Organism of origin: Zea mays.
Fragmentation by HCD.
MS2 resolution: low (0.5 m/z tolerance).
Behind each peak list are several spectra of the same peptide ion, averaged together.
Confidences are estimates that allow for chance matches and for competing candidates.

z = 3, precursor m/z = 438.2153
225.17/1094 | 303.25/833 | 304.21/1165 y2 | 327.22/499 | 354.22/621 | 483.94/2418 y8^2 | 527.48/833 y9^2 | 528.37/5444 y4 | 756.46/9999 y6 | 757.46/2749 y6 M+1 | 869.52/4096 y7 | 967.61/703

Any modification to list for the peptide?
Nope.

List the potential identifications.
{"MQSPIDLSHER": "secure"}